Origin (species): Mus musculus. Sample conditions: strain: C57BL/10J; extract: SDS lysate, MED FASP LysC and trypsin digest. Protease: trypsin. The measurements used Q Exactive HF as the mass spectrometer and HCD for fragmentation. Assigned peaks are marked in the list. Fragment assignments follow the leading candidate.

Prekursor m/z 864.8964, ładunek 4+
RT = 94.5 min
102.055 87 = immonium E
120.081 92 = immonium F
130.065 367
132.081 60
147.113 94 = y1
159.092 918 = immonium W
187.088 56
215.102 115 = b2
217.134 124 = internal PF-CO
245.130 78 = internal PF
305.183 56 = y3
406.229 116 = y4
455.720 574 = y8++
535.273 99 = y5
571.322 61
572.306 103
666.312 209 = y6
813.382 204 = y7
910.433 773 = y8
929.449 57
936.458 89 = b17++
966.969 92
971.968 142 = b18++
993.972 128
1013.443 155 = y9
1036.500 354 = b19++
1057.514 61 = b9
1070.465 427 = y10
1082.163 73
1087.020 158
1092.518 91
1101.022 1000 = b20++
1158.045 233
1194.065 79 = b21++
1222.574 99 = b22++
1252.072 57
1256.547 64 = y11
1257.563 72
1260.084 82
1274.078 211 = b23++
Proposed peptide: VDLESEREVSSNEGRALAEEWGCPFMETSAK
Match probability: 99%
Chemical formula: C145H226N40O54S2 | Precursor mass error: -1.3 ppm | Organism: Mus musculus | Order not fixed by the main ion series: V1-D2, L3-V9, S10-L17, S29-A30